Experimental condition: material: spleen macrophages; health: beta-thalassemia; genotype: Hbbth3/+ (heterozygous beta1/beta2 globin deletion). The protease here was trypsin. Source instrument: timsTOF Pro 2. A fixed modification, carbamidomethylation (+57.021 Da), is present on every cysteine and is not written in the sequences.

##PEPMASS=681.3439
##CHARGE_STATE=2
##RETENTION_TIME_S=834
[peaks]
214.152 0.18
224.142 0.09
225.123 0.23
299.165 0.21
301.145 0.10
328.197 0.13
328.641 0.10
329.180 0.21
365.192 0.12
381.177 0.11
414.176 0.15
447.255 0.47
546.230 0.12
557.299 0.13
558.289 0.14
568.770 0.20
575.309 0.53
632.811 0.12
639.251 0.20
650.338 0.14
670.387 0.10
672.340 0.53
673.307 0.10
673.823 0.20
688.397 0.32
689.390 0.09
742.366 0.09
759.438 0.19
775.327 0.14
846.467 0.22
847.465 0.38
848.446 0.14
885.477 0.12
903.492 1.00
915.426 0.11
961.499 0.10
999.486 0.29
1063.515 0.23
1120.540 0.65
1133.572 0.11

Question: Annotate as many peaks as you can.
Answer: y4 (447.255) | y5 (575.309) | y6 (688.397) | y7 (759.438) | y8 (846.467) | y9 (903.492) | y10 (1063.515) | y11 (1120.540) | b9 (915.426) | y3-18 (328.197) | y3-17 (329.180) | y5-18 (557.299) | y5-17 (558.289) | y6-18 (670.387) | y9-18 (885.477) | b2-18 (224.142) | b2-17 (225.123) | a2 (214.152) | precursor-18^2+ (672.340)

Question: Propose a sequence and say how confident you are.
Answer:
1. QLGCGSALQTQAK (prob. 99%)

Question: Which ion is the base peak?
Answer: The peak at m/z 903.492 belongs to y9, i.e. the last 9 residues (GSALQTQAK), charge 1+.

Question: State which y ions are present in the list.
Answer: y4, y5, y6, y7, y8, y9, y10 and y11.

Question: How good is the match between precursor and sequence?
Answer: The m/z should be 681.3457 in theory, so the error is -2.7 ppm.